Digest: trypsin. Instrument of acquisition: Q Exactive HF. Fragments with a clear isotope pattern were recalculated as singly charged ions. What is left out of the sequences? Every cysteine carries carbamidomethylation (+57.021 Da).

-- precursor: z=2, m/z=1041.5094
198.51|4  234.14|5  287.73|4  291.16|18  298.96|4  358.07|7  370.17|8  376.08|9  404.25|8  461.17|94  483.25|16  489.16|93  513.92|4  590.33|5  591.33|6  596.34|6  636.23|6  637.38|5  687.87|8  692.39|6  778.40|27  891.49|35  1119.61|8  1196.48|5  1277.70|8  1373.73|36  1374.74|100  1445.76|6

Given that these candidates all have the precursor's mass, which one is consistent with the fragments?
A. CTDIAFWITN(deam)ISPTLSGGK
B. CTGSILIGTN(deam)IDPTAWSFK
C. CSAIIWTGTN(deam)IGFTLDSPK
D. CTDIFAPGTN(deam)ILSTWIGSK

Candidate D. Matched b and y ion counts: 2 for A, 0 for B, 0 for C and 10 for D.

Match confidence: highly likely, 95%
Identified fragments:
1374.74 → y13
891.49 → y8
778.40 → y7
291.16 → y3
687.87 → y13 2+
1119.61 → y10
404.25 → y4
1445.76 → y14
234.14 → y2
590.33 → y5